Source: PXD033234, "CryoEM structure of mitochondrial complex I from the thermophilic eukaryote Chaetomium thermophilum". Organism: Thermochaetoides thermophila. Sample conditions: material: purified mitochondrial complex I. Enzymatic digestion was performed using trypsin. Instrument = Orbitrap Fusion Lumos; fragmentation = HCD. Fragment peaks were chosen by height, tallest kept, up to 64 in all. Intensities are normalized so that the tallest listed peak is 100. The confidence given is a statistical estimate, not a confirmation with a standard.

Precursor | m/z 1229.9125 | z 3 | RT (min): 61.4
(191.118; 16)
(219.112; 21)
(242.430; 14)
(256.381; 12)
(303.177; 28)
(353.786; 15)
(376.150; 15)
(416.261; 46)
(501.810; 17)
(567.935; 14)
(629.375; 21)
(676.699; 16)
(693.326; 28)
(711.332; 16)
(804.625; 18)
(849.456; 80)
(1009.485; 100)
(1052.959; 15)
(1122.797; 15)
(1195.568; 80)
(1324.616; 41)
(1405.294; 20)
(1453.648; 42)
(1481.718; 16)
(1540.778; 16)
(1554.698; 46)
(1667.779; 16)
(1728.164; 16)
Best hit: AFYETVWSFVEKNASNFLTEEWC[Carbamidomethyl]GYNVLQR
Reliability: highly likely, 90%
Modified residues: carbamidomethylation on C23 | Theoretical neutral mass: 3686.7140 Da | Mass error: +0.4 ppm | Bonds covered: 12 of 29 | From protein: NADH-ubiquinone oxidoreductase 78 kDa subunit, mitochondrial (CTHT_0005960, G0RYA1) | Protein positions: 501-530 | Taxon: Chaetomium thermophilum | Residues whose order the peaks leave open: A1-F2, Y3-V6, W7-F17, G24-Y25, N26-V27, Q29-R30
Fragment assignments:
a2: 191.118
b2: 219.112
y2: 303.177
y3: 416.261
y5: 629.375
b6-H2O: 693.326
b6: 711.332
y7: 849.456
y8: 1009.485
y9: 1195.568
y10: 1324.616
y11: 1453.648
y12: 1554.698
y13: 1667.779